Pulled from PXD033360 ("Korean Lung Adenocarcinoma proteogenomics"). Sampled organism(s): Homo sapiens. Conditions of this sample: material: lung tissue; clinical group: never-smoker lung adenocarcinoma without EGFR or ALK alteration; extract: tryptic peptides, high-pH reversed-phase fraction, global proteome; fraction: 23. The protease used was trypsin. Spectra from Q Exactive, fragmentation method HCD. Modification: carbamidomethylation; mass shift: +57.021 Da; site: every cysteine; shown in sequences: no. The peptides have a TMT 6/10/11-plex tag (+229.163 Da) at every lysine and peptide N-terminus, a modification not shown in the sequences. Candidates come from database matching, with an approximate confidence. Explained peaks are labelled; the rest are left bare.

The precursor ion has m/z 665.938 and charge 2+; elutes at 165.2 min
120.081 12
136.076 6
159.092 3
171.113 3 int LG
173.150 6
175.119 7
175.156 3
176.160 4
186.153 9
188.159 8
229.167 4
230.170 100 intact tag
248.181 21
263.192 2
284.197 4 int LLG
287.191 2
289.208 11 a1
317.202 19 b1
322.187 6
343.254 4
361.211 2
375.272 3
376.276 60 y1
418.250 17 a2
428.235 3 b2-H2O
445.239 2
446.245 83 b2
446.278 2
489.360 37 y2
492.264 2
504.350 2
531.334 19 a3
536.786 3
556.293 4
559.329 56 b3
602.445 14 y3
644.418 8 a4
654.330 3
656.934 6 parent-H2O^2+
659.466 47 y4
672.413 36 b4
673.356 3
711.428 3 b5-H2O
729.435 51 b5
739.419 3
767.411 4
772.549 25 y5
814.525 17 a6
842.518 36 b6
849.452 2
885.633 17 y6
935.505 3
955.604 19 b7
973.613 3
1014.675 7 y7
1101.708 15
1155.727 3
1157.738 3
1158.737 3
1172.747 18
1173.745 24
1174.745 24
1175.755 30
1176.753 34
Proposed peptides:
1) SELLGLLK 0.99
Chemical formula: C56[13C]8H113N11[15N]2O16; Calculated monoisotopic mass: 1329.8637 Da; Share of listed intensity explained: 71%; Species: Homo sapiens; Measured neutral mass: 1329.861 Da; Order not fixed by the main ion series: none